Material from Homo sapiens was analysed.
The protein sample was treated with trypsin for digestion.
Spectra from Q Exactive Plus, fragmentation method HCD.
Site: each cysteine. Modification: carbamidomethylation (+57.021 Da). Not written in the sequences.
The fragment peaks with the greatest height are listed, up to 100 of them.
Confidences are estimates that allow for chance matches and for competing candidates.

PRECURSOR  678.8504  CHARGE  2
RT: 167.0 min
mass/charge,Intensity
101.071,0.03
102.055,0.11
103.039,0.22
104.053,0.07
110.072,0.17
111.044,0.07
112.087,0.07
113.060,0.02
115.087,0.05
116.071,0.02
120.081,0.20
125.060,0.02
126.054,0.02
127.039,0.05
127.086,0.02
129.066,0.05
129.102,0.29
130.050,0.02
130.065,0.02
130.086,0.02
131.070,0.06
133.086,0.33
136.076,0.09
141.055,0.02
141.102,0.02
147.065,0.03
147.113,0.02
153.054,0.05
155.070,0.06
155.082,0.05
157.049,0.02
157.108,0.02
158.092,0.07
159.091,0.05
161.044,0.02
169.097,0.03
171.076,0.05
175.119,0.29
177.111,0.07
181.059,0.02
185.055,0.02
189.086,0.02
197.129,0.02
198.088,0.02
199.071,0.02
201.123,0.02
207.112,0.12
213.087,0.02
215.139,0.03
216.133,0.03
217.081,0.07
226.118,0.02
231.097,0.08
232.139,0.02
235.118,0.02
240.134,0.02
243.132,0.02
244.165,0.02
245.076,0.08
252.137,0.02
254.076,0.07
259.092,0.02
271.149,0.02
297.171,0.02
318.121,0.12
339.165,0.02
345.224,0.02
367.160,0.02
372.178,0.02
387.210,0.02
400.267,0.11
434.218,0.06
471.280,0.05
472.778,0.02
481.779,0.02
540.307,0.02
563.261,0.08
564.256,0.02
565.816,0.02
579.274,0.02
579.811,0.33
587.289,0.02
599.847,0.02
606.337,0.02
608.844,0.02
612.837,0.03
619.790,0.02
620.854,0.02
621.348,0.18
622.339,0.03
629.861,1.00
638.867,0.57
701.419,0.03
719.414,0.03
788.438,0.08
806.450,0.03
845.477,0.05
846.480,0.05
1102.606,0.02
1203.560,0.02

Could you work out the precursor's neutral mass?
Take the m/z, subtract 1.00728, multiply what remains by 2, and you get 1355.686 Da.

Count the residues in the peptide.
The peptide is 10 residues long.

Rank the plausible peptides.
KWRS[Phospho]IFNLGR
Probability: 99%
Also possible: -

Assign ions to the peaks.
629.861 = parent-H3PO4^2, 175.119 = y1, 120.081 = imm. F, 788.438 = y7-H3PO4, 112.087 = imm. R-NH3, 158.092 = y1-NH3, 159.091 = imm. W, 471.280 = b3, 719.414 = y6, 157.108 = y1-H2O, 606.337 = y5, 232.139 = y2, 297.171 = b2-H2O, 565.816 = y9-H3PO4^2, 540.307 = b4-H3PO4, 345.224 = y3, 472.778 = y8-H3PO4^2

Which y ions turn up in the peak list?
y1, y2, y3, y5 and y6.

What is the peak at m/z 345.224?
m/z: 345.224 | Ion: y3 | Description: the last 3 residues (LGR), charge 1+

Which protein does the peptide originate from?
Rho GTPase-activating protein 30 (ARHGAP30, Q7Z6I6), residues 288 to 297.

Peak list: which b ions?
b3.